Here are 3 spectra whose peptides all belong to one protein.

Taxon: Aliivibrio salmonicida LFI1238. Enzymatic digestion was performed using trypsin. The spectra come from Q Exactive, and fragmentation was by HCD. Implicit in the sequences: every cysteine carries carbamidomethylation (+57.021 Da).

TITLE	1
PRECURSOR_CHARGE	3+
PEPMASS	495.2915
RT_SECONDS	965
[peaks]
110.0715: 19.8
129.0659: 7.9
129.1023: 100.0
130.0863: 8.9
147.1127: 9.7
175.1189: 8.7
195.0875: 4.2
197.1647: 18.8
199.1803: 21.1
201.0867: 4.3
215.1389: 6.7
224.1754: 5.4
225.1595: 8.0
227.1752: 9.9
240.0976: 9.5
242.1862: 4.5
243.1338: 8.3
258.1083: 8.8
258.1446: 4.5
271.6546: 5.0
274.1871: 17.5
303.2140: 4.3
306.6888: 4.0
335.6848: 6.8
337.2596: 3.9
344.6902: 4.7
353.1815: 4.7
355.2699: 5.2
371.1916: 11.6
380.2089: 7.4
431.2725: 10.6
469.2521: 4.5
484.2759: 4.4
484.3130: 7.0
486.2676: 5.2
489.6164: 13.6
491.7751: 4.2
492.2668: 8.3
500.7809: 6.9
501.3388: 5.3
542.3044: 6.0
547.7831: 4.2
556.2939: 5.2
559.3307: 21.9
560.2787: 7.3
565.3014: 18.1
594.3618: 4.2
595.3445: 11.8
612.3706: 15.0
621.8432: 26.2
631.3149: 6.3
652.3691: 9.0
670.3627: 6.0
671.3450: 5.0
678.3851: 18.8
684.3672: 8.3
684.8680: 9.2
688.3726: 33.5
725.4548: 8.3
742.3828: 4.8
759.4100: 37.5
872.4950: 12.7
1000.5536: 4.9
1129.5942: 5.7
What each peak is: 147.1127 y1, 303.2140 y2, 431.2725 y3, 559.3307 y4, 688.3726 y5, 344.6902 y5²⁺, 759.4100 y6, 380.2089 y6²⁺, 872.4950 y7, 1000.5536 y8, 500.7809 y8²⁺, 1129.5942 y9, 565.3014 y9²⁺, 621.8432 y10²⁺, 678.3851 y11²⁺, 242.1862 b2, 355.2699 b3, 484.3130 b4, 612.3706 b5, 306.6888 b5²⁺, 725.4548 b6, 129.1023 y1-H2O, 130.0863 y1-NH3, 542.3044 y4-NH3, 271.6546 y4-NH3²⁺, 670.3627 y5-H2O, 671.3450 y5-NH3, 335.6848 y5-H2O²⁺, 742.3828 y6-NH3, 491.7751 y8-H2O²⁺, 492.2668 y8-NH3²⁺, 556.2939 y9-H2O²⁺, 224.1754 b2-H2O, 225.1595 b2-NH3, 337.2596 b3-H2O, 594.3618 b5-H2O, 595.3445 b5-NH3, 489.6164 precursor-NH3³⁺, 199.1803 int LI-CO, 201.0867 int AE, 215.1389 int IE-CO, 227.1752 int LI, 240.0976 int EQ-H2O, 243.1338 int IE, 258.1083 int EQ, 353.1815 int IEQ-H2O, 371.1916 int IEQ, 484.2759 int LIEQ
Best match: KLIEQLAEQQRK
Match probability: 99%
Other candidates: n/a

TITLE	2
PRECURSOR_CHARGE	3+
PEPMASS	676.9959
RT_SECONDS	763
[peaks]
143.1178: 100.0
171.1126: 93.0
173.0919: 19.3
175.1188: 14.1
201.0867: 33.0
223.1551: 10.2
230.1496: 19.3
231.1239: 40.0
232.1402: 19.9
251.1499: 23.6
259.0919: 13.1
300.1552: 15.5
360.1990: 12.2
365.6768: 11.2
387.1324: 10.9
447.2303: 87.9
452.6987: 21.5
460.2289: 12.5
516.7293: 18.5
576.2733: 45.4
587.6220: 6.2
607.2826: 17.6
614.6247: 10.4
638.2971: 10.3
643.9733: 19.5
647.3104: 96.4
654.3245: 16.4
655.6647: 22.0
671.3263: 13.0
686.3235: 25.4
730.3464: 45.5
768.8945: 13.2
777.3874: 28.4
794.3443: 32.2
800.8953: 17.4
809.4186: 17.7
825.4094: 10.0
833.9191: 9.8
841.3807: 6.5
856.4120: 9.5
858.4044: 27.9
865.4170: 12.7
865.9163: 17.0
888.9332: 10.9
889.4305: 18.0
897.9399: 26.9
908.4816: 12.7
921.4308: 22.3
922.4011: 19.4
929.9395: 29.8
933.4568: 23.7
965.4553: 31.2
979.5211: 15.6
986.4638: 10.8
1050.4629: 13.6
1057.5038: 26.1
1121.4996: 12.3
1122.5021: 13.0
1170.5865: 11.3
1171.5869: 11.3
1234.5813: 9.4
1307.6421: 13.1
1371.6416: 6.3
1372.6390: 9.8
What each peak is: 175.1188 y1, 232.1402 y2, 360.1990 y3, 447.2303 y4, 576.2733 y5, 647.3104 y6, 794.3443 y7, 922.4011 y8, 1050.4629 y9, 1121.4996 y10, 1234.5813 y11, 1371.6416 y12, 686.3235 y12²⁺, 800.8953 y14²⁺, 865.4170 y15²⁺, 929.9395 y16²⁺, 965.4553 y17²⁺, 643.9733 y17³⁺, 171.1126 b2, 300.1552 b3, 908.4816 b8, 979.5211 b9, 730.3464 y7-CH4SO, 858.4044 y8-CH4SO, 452.6987 y8-H2O²⁺, 986.4638 y9-CH4SO, 516.7293 y9-H2O²⁺, 1057.5038 y10-CH4SO, 1170.5865 y11-CH4SO, 1307.6421 y12-CH4SO, 654.3245 y12-CH4SO²⁺, 768.8945 y14-CH4SO²⁺, 856.4120 y15-H2O²⁺, 897.9399 y16-CH4SO²⁺, 921.4308 y16-NH3²⁺, 933.4568 y17-CH4SO²⁺, 777.3874 b7-H2O, 143.1178 a2, 655.6647 precursor-CH4SO³⁺, 671.3263 precursor-NH3³⁺, 173.0919 int AE-CO, 201.0867 int AE, 223.1551 int HL-CO, 230.1496 int TK, 251.1499 int HL, 259.0919 int EE, 865.9163 y15²⁺ iso1, 1122.5021 y10 iso1, 1171.5869 y11-CH4SO iso1, 1372.6390 y12 iso1
Best match: VAEETKHLAQQM(ox)AESQGR
Match probability: 99%
Other candidates: n/a

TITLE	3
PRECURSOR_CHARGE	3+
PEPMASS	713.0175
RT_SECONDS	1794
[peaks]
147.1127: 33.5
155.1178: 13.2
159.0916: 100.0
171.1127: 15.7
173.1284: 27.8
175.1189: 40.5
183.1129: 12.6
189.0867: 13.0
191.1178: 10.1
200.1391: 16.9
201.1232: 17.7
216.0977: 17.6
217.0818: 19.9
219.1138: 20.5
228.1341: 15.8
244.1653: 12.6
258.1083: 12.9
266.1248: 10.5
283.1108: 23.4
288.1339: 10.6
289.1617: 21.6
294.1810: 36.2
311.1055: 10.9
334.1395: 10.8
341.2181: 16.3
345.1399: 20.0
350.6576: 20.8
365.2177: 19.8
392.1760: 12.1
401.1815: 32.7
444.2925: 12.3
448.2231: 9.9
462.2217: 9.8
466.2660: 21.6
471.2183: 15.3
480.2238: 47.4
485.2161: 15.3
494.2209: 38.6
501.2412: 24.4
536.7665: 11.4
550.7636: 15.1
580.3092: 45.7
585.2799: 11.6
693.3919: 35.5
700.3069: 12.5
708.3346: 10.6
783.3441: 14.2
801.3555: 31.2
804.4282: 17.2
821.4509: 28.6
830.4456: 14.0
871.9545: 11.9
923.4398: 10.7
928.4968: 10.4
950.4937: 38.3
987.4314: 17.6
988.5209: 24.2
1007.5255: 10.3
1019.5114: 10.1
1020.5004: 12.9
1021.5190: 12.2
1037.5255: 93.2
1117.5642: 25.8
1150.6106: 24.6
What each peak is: 147.1127 y1, 294.1810 y2, 365.2177 y3, 183.1129 y3²⁺, 466.2660 y4, 580.3092 y5, 693.3919 y6, 821.4509 y7, 950.4937 y8, 1037.5255 y9, 1150.6106 y10, 200.1391 b2, 448.2231 b4, 585.2799 b5, 700.3069 b6, 350.6576 b6²⁺, 801.3555 b7, 401.1815 b7²⁺, 987.4314 b8, 494.2209 b8²⁺, 550.7636 b9²⁺, 804.4282 y7-NH3, 1019.5114 y9-H2O, 1020.5004 y9-NH3, 783.3441 b7-H2O, 392.1760 b7-H2O²⁺, 923.4398 b8-CH4SO, 485.2161 b8-H2O²⁺, 173.1284 int LS-CO, 189.0867 int DT-CO, 191.1178 int AF-CO, 201.1232 int LS, 216.0977 int NT, 217.0818 int DT, 219.1138 int AF, 228.1341 int IN, 258.1083 int EQ, 288.1339 int TW, 345.1399 int SEQ, 159.0916 W immonium
Best match: KAM(ox)THDTWLSEQINTAFK
Match probability: 99%
Other candidates: n/a

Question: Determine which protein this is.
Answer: Damage-inducible protein J (VSAL_p840_54, B6ET25).

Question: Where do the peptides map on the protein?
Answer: VAEETKHLAQQMAESQGR (9-26), KLIEQLAEQQRK (34-45), KAMTHDTWLSEQINTAFK (45-62).

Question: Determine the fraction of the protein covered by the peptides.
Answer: 47/94 residues (50%).